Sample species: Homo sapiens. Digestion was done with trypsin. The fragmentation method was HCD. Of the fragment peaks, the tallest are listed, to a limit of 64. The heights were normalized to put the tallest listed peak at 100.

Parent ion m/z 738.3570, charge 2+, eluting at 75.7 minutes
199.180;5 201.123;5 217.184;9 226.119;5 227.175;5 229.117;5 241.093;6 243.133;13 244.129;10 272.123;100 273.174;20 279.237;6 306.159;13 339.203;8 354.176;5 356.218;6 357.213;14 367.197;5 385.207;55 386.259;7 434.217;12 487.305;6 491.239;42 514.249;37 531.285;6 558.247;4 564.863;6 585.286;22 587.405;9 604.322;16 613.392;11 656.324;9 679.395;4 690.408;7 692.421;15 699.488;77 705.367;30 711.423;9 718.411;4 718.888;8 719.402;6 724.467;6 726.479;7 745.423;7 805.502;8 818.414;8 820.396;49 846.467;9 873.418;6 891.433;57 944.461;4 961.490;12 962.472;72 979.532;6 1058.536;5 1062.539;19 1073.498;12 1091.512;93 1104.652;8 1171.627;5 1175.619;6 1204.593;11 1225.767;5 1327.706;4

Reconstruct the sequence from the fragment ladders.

The precursor is at m/z 738.3570, its charge is 2+, and its neutral mass is 1474.699 Da.

y ladder (C-terminus first), start = water + proton (19.018):
y2 306.159: +287.141 = a gap that may be M + R, or T + W (this step gives no order)
y3 434.217: +128.058 = Q
y4 491.239: +57.022 = G
y5 604.322: +113.083 = L/I
y6 705.367: +101.045 = T
y7 820.396: +115.029 = D
y8 891.433: +71.037 = A
y9 962.472: +71.039 = A
y10 1091.512: +129.040 = E
y11 1204.593: +113.081 = L/I
How far from the last y ion to MH+? 271.11 = a gap that may be D + R (this step gives no order)

b ladder as read from the N-terminus, with a proton (1.007) as the base:
b2 272.123: +271.116 = a gap that may be D + R (this step gives no order)
b3 385.207: +113.084 = L/I
b4 514.249: +129.042 = E
b5 585.286: +71.037 = A
b6 656.324: +71.038 = A

Partial sequence: [gap 271.116]LEAADTLGQ[gap 287.141]. Leu and Ile weigh the same, so both are written L.

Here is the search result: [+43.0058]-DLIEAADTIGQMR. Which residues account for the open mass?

Gap 271.116 -> [+43.0058]-DL (271.117)
Gap 287.141 -> MR (287.142)
The whole peptide comes to 1474.709 Da, against 1474.699 measured.

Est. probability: 0.99
Annotated peaks: 199.180 = internal-LI-28; 227.175 = internal-LI; 243.133 = internal-IE; 244.129 = a2; 272.123 = b2; 306.159 = y2; 356.218 = internal-LIE; 357.213 = a3; 367.197 = b3-18; 385.207 = b3; 434.217 = y3; 491.239 = y4; 514.249 = b4; 585.286 = b5; 604.322 = y5; 656.324 = b6; 705.367 = y6; 820.396 = y7; 873.418 = y8-18; 891.433 = y8; 944.461 = y9-18; 962.472 = y9; 1073.498 = y10-18; 1091.512 = y10; 1204.593 = y11